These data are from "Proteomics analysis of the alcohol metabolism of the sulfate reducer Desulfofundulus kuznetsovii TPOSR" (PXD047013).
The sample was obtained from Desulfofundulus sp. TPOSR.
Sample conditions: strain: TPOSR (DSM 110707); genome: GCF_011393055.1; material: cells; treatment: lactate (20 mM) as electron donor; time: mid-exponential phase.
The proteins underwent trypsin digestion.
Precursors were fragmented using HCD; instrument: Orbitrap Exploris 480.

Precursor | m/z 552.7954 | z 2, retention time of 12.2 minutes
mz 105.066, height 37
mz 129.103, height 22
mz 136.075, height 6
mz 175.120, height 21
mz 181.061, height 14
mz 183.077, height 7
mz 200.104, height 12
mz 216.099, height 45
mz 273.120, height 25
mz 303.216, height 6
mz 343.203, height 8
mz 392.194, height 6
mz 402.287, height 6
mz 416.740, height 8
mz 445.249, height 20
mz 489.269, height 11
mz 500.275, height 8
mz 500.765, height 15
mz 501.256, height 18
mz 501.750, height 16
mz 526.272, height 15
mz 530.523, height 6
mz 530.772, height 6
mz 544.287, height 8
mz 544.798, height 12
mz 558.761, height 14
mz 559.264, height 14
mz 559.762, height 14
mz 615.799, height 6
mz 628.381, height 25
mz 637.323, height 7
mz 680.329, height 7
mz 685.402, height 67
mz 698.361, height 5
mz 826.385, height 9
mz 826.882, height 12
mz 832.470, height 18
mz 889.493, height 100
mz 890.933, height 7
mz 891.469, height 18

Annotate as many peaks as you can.
y1 (175.120), y2 (303.216), y3 (402.287), y5 (628.381), y6 (685.402), y6^2+ (343.203), y7 (832.470), y7^2+ (416.740), y8 (889.493), y8^2+ (445.249), b2 (216.099), b3 (273.120), y9-H2O^2+ (500.275), y9-NH3^2+ (500.765), parent-NH3^2+ (544.287)

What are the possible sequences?
1) SQGFGPEVKR: near certain